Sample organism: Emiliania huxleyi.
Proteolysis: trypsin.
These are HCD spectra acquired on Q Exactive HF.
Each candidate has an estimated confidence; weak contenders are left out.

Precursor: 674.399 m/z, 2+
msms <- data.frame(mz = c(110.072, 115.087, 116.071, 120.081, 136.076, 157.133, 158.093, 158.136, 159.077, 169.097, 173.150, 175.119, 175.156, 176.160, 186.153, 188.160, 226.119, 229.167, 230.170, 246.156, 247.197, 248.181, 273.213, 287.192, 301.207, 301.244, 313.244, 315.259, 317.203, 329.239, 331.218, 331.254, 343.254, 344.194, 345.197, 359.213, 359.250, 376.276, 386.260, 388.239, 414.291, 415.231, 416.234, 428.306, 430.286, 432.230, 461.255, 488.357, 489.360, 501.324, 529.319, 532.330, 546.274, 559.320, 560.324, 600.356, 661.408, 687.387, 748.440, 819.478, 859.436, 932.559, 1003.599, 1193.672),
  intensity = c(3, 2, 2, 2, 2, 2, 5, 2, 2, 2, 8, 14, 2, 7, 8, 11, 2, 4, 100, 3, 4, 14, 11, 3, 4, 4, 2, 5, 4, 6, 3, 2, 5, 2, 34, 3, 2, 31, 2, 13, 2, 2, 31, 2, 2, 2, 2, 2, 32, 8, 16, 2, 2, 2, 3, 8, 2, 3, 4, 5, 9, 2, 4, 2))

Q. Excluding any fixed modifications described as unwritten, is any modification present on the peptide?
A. Yes, modified as follows: a TMT 6/10/11-plex tag on the N-terminus and a TMT 6/10/11-plex tag on K9.

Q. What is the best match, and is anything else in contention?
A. [+229.1629]-DAIASGDLK[+229.1629], 99%

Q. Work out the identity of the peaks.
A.
| m/z | ion |
|---|---|
| 376.276 | y1 |
| 489.360 | y2 |
| 661.408 | y4 |
| 748.440 | y5 |
| 819.478 | y6 |
| 932.559 | y7 |
| 1003.599 | y8 |
| 345.197 | b1 |
| 416.234 | b2 |
| 529.319 | b3 |
| 600.356 | b4 |
| 687.387 | b5 |
| 859.436 | b7 |
| 359.250 | y1-NH3 |
| 317.203 | a1 |
| 388.239 | a2 |
| 501.324 | a3 |
| 159.077 | int(AS) |
| 230.170 | cleaved tag |